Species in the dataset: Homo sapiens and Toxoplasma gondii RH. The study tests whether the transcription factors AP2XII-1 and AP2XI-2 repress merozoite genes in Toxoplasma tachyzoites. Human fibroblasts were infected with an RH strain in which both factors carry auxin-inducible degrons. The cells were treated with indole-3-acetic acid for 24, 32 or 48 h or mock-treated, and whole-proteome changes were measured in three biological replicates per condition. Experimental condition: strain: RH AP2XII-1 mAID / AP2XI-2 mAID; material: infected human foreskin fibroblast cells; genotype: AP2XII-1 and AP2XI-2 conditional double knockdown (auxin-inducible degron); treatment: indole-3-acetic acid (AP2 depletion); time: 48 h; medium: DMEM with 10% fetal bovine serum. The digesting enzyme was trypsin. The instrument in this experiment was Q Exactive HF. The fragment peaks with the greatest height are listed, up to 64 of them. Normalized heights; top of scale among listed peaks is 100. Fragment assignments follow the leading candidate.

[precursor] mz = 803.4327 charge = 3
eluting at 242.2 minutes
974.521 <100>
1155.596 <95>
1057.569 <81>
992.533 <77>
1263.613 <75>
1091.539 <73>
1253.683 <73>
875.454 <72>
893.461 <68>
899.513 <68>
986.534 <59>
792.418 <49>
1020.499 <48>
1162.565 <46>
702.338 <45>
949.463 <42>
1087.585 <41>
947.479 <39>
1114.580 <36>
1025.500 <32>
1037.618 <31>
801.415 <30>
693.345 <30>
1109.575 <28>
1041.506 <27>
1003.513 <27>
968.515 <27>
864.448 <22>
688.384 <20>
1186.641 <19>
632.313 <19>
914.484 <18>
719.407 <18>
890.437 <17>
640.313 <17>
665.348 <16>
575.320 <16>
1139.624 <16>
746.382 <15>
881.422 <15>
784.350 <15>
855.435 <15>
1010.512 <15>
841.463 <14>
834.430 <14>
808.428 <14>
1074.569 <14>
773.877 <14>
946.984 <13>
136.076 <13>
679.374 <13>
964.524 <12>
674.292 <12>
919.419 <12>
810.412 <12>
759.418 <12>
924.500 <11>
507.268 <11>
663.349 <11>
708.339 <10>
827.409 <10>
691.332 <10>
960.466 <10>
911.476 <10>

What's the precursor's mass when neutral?
The value is 2407.276 Da, the product of (m/z − 1.00728) and 3.

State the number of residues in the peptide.
Residues: 21.

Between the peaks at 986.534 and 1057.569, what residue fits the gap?
The residue mass of alanine (A) is 71.037, which matches the gap of 71.035.

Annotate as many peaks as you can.
y4+ (575.320); y8+ (986.534); y9+ +A (1057.569); y11+ +PV (1253.683); b5+ (507.268); b6+ +W (693.345); b7+ +V (792.418); b8+ +T (893.461); b9+ +V (992.533); b10+ +Y (1155.596); y8-H2O+ (968.515); y10-NH3+ (1139.624); b8-H2O+ (875.454); b9-H2O+ (974.521); a6+ (665.348); internal-PNIWE (640.313); imm(Y) (136.076)

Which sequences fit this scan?
AIQGHWVTVYPVASPNIWEIK
Match confidence: 99%

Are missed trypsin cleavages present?
Missed cleavages: none.